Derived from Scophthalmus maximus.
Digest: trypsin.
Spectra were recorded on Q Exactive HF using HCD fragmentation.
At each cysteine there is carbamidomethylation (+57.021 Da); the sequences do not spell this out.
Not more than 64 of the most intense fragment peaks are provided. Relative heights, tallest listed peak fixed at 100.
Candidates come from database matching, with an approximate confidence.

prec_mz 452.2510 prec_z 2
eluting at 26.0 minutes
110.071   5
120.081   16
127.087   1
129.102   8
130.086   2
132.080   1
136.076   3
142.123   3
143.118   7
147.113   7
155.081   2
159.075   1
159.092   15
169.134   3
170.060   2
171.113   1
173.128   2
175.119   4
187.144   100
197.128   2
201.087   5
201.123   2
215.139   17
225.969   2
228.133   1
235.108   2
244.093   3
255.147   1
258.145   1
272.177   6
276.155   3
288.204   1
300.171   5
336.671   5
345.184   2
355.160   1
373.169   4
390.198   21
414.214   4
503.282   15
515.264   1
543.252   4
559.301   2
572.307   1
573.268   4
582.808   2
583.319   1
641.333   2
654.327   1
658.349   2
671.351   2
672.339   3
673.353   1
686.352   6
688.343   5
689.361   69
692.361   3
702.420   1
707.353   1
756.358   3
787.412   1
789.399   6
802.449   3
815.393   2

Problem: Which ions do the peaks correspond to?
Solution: y1 +K = 147.113, y2 +E = 276.155, y3 +N = 390.198, y4 +I = 503.282, y5 +W = 689.361, y5++ = 345.184, y6 +L = 802.449, b2 +TL = 215.139, y1-H2O = 129.102, y1-NH3 = 130.086, y2-H2O = 258.145, y3-NH3 = 373.169, y5-H2O = 671.351, y5-NH3 = 672.339, y5-NH3++ = 336.671, b2-H2O = 197.128, a2 = 187.144, int(IN) = 228.133, int(NE) = 244.093, int(LW-CO) = 272.177, int(LW) = 300.171, int(WIN) = 414.214, int(WINE) = 543.252, immonium W = 159.092

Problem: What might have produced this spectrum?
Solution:
1. TLWINEK 99%